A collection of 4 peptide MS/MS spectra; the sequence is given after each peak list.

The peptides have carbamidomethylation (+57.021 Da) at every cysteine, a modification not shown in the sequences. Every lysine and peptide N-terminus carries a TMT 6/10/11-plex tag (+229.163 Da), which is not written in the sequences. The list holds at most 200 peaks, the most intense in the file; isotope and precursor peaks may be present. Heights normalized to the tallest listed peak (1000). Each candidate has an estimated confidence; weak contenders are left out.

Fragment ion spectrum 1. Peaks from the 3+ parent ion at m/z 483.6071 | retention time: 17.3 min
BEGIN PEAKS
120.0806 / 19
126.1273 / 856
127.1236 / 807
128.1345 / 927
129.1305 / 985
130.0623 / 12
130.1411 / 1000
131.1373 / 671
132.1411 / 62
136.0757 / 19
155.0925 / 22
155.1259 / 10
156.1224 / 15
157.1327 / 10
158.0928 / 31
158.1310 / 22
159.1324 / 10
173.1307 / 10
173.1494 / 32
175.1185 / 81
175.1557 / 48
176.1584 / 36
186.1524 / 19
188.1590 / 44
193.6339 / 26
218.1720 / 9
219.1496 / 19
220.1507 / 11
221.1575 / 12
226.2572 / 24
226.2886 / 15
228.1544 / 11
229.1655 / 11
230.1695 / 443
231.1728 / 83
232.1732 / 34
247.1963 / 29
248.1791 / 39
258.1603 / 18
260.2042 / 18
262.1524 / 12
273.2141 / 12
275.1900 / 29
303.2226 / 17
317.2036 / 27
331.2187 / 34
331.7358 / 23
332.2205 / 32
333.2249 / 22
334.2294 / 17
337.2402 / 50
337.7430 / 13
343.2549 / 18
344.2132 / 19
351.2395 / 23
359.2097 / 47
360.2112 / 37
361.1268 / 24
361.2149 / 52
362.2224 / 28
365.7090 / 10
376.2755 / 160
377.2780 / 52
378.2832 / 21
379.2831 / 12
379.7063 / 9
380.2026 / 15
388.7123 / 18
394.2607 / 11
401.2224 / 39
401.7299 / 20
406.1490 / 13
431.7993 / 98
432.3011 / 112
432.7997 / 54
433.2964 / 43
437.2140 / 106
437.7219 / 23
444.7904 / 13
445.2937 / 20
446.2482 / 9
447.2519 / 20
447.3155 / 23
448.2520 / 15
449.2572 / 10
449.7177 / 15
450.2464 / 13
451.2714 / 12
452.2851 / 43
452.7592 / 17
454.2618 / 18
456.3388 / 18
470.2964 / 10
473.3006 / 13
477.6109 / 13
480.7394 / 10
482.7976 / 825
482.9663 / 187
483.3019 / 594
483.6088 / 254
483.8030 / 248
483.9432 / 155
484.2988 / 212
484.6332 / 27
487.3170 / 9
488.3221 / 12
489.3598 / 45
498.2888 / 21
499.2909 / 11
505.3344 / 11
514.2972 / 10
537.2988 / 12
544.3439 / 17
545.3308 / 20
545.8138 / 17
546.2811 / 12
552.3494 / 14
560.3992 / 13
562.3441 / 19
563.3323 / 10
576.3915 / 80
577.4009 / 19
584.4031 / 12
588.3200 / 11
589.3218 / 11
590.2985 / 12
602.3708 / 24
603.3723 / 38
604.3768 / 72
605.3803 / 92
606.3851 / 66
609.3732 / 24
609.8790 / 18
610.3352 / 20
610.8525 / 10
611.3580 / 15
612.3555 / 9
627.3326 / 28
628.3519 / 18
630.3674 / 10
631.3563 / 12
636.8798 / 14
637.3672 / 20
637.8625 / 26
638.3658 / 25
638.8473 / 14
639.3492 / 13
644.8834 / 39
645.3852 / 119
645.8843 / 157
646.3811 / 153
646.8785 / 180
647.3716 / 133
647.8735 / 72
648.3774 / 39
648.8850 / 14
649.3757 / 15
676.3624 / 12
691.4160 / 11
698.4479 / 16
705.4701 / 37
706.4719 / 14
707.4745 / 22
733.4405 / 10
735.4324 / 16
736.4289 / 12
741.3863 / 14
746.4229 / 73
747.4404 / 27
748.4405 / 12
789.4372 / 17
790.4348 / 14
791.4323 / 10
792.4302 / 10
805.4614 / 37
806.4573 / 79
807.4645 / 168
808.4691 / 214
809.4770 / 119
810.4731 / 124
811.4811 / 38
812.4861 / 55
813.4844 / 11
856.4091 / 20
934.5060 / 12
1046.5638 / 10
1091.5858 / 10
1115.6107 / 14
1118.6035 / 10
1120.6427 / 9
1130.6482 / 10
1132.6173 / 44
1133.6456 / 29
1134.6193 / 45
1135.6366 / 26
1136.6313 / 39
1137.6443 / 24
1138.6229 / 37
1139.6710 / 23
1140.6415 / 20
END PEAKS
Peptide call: ERENDSLK 90%
Chemical formula: C55[13C]8H107N15[15N]2O21; Mass error: -2.9 ppm; Protein: Centromere protein F (CENPF, P49454)
Interpreted peaks: 126.1273 [reporter], 127.1236 [reporter], 128.1345 [reporter], 129.1305 [reporter], 130.1411 [reporter], 131.1373 [reporter], 132.1411 [reporter M+1], 230.1695 [tag ion], 231.1728 [tag ion M+1], 258.1603 [b2^2], 331.2187 [a1], 359.2097 [b1], 376.2755 [y1], 377.2780 [y1 M+1], 378.2832 [y1 M+2], 379.7063 [b4^2], 437.2140 [b5^2], 483.6088 [prec^3], 483.9432 [prec^3 M+1], 487.3170 [a2], 489.3598 [y2], 498.2888 [b2-NH3], 499.2909 [b2-NH3 M+1], 576.3915 [y3], 627.3326 [b3-NH3], 691.4160 [y4], 805.4614 [y5], 934.5060 [y6]

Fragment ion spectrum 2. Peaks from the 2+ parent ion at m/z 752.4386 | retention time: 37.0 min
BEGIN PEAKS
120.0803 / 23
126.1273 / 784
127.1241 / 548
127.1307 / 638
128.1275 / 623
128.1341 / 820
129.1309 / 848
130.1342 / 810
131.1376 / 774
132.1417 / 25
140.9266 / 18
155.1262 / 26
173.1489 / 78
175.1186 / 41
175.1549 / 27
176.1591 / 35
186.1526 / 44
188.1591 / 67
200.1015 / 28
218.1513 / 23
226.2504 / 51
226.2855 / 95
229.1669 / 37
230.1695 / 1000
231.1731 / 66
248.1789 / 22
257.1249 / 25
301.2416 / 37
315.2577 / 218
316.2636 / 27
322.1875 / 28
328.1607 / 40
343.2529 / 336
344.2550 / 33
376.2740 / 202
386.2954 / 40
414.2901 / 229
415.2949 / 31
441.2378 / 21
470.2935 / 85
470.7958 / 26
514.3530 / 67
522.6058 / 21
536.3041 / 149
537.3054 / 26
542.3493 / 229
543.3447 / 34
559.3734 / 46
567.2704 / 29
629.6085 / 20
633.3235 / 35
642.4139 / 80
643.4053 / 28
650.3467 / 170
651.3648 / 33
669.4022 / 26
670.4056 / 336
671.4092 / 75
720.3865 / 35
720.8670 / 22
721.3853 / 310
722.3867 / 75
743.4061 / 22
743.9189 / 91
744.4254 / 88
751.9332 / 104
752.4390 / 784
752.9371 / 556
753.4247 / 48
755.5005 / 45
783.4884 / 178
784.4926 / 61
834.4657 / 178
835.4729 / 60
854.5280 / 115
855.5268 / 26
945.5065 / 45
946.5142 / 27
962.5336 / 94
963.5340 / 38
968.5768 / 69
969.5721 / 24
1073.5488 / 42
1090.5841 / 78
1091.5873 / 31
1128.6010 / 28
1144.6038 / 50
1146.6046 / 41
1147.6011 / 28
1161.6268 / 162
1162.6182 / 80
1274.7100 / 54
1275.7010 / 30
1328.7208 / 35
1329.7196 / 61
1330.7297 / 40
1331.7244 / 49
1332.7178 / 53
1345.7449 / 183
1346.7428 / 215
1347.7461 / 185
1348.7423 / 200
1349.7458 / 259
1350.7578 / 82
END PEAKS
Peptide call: LAQQIANCK 99%
Chemical formula: C59[13C]8H116N16[15N]2O18S; Mass error: -1.2 ppm; Protein: E3 ubiquitin-protein ligase Midline-1 (MID1, O15344)
Interpreted peaks: 126.1273 [reporter], 127.1241 [reporter], 127.1307 [reporter], 128.1275 [reporter], 128.1341 [reporter], 129.1309 [reporter], 130.1342 [reporter], 131.1376 [reporter], 132.1417 [reporter M+1], 200.1015 [internal-AQ], 230.1695 [tag ion], 231.1731 [tag ion M+1], 257.1249 [internal-QQ], 315.2577 [a1], 316.2636 [a1 M+1], 328.1607 [internal-AQQ], 343.2529 [b1], 344.2550 [b1 M+1], 376.2740 [y1], 386.2954 [a2], 414.2901 [b2], 415.2949 [b2 M+1], 514.3530 [a3], 536.3041 [y2], 537.3054 [y2 M+1], 542.3493 [b3], 633.3235 [y3-NH3], 642.4139 [a4], 650.3467 [y3], 670.4056 [b4], 671.4092 [b4 M+1], 721.3853 [y4], 722.3867 [y4 M+1], 743.9189 [prec-NH3^2], 744.4254 [prec-NH3^2 M+1], 752.4390 [prec^2], 752.9371 [prec^2 M+1], 755.5005 [a5], 783.4884 [b5], 784.4926 [b5 M+1], 834.4657 [y5], 835.4729 [y5 M+1], 854.5280 [b6], 855.5268 [b6 M+1], 945.5065 [y6-NH3], 946.5142 [y6-NH3 M+1], 962.5336 [y6], 963.5340 [y6 M+1], 968.5768 [b7], 969.5721 [b7 M+1], 1073.5488 [y7-NH3], 1090.5841 [y7], 1091.5873 [y7 M+1], 1128.6010 [b8], 1144.6038 [y8-NH3], 1161.6268 [y8]

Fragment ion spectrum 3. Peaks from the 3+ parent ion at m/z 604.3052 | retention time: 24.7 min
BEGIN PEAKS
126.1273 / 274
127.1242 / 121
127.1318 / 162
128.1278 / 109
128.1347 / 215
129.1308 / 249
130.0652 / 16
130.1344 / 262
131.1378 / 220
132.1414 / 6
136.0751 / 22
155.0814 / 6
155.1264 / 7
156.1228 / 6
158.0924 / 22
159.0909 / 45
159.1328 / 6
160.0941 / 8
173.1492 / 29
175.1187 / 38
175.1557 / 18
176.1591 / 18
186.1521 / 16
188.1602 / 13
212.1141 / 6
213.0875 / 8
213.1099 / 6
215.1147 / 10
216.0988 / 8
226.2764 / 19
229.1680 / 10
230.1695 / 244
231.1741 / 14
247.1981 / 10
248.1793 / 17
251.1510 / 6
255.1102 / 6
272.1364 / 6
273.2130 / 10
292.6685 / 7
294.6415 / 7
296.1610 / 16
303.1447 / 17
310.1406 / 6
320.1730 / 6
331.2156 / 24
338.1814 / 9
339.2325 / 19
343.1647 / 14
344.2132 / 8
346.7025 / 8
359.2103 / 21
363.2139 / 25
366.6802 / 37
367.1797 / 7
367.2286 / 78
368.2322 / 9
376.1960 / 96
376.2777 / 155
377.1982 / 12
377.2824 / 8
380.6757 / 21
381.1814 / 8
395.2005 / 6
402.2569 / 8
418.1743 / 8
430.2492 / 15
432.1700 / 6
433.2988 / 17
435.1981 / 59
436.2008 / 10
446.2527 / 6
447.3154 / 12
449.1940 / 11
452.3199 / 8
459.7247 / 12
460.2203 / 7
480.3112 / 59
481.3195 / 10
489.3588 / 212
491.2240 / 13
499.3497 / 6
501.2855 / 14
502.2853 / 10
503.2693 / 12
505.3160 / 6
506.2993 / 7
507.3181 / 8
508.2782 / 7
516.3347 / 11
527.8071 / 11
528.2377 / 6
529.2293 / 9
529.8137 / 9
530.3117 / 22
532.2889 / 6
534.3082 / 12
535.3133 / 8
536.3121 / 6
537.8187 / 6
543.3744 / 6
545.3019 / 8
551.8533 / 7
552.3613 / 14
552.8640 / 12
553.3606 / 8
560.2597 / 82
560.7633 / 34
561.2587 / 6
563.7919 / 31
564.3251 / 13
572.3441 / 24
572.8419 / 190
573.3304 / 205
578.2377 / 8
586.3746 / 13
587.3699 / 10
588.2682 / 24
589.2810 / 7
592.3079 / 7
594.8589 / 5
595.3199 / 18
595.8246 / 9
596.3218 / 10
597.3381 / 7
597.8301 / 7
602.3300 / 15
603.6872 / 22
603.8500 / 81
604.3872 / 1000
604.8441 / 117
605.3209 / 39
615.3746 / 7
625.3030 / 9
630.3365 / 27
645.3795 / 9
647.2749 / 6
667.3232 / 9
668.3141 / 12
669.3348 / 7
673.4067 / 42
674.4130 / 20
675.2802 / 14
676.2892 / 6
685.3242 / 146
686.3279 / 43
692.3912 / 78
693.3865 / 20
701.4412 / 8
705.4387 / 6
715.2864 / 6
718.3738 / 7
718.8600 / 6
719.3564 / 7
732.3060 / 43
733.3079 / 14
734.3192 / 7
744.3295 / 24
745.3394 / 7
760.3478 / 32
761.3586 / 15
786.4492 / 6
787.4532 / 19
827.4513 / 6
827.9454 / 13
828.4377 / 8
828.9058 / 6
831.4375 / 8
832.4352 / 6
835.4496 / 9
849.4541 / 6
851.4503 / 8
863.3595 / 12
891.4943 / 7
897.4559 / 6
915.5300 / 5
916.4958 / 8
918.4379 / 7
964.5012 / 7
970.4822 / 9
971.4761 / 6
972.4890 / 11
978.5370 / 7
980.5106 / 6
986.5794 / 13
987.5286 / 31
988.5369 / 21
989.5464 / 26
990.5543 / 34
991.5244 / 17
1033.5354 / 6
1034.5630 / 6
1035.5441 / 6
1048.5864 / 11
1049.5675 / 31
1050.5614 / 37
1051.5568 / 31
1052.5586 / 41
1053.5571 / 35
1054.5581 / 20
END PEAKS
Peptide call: HLPDYRDPPDGSGR 99%
Chemical formula: C75[13C]4H120N23[15N]O25; Mass error: -1.3 ppm; Protein: CDKN2AIP N-terminal-like protein (CDKN2AIPNL, Q96HQ2)
Interpreted peaks: 126.1273 [reporter], 127.1242 [reporter], 127.1318 [reporter], 128.1278 [reporter], 128.1347 [reporter], 129.1308 [reporter], 130.1344 [reporter], 131.1378 [reporter], 132.1414 [reporter M+1], 136.0751 [Y immonium], 158.0924 [y1-NH3], 175.1187 [y1], 215.1147 [y2-NH3], 230.1695 [tag ion], 231.1741 [tag ion M+1], 294.6415 [y6^2], 310.1406 [internal-DPP], 339.2325 [a1], 343.1647 [y7^2], 346.7025 [b4^2], 367.2286 [b1], 368.2322 [b1 M+1], 376.1960 [y4], 377.1982 [y4 M+1], 435.1981 [internal-DYR], 436.2008 [internal-DYR M+1], 452.3199 [a2], 480.3112 [b2], 491.2240 [y5], 560.2597 [y10^2], 560.7633 [y10^2 M+1], 563.7919 [b7^2], 588.2682 [y6], 647.2749 [internal-PDYRD], 667.3232 [y7-H2O], 685.3242 [y7], 686.3279 [y7 M+1], 692.3912 [b4], 744.3295 [internal-PDYRDP], 745.3394 [internal-PDYRDP M+1]

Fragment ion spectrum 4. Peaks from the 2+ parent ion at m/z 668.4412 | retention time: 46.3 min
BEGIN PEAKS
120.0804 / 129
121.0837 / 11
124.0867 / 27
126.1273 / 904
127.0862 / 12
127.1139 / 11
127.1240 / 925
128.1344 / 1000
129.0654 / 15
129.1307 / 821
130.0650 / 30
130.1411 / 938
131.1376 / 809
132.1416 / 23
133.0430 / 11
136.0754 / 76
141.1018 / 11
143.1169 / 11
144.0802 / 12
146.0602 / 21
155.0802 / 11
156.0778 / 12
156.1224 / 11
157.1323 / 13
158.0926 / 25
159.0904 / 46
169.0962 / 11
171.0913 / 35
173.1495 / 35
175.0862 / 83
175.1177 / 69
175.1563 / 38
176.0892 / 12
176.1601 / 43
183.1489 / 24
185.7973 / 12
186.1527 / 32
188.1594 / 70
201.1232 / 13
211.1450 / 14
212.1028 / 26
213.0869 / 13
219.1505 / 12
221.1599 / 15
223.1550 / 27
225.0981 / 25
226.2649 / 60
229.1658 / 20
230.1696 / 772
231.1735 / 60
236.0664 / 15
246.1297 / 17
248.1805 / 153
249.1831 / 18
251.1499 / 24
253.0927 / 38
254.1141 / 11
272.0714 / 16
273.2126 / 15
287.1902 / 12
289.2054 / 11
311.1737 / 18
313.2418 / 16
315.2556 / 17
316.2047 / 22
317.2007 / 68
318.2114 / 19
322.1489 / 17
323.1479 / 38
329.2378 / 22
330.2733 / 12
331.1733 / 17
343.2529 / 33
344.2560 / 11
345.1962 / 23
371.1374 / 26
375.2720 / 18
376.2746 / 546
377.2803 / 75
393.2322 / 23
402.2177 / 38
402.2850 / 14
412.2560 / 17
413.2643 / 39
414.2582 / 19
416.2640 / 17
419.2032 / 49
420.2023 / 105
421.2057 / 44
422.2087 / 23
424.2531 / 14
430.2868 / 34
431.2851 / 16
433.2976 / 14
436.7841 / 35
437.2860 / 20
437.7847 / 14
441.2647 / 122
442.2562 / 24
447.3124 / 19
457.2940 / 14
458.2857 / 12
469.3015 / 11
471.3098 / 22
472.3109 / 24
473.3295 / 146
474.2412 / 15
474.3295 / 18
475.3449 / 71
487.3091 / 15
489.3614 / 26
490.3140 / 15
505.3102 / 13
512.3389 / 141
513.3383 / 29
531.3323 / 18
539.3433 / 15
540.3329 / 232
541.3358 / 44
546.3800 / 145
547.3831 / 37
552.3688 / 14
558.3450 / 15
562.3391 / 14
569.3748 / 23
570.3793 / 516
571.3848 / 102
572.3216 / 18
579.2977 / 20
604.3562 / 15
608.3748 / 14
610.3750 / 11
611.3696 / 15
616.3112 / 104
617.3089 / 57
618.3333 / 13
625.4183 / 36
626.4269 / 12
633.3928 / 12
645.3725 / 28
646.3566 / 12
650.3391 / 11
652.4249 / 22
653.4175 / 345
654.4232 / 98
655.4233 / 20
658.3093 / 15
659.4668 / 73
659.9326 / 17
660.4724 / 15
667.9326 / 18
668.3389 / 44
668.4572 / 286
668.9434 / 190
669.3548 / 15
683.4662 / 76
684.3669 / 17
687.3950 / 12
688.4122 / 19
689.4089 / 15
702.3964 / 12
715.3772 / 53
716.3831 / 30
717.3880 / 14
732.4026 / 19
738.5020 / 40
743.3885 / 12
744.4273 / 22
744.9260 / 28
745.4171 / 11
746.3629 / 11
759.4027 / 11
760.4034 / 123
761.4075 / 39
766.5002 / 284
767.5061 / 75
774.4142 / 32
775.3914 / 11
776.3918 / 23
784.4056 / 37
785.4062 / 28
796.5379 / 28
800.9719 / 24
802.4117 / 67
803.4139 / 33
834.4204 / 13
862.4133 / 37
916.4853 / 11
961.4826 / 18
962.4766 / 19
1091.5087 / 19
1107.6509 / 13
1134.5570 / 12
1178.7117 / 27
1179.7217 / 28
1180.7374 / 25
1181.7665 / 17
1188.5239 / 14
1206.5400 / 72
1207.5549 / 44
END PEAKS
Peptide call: PNVLLPPK 99%
Chemical formula: C58[13C]8H112N12[15N]2O14; Mass error: -1.0 ppm; Protein: N-alpha-acetyltransferase 16, NatA auxiliary subunit (NAA16, Q6N069)
Interpreted peaks: 126.1273 [reporter], 127.1240 [reporter], 128.1344 [reporter], 129.1307 [reporter], 130.1411 [reporter], 131.1376 [reporter], 132.1416 [reporter M+1], 230.1696 [tag ion], 231.1735 [tag ion M+1], 376.2746 [y1], 377.2803 [y1 M+1], 441.2647 [b2], 473.3295 [y2], 474.3295 [y2 M+1], 512.3389 [a3], 513.3383 [a3 M+1], 540.3329 [b3], 541.3358 [b3 M+1], 552.3688 [y3-H2O], 570.3793 [y3], 571.3848 [y3 M+1], 625.4183 [a4], 626.4269 [a4 M+1], 653.4175 [b4], 654.4232 [b4 M+1], 655.4233 [b4 M+2], 659.9326 [prec-NH3^2], 683.4662 [y4], 738.5020 [a5], 766.5002 [b5], 767.5061 [b5 M+1]

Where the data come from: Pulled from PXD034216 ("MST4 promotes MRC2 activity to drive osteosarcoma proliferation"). The origin of the sample is Homo sapiens. Sample details: strain: SaOS-2; material: osteosarcoma cells; tmt mix: MST4 overexpression and empty vector control, three replicates each. enzyme=trypsin. Recorded with HCD fragmentation (instrument: Orbitrap Fusion).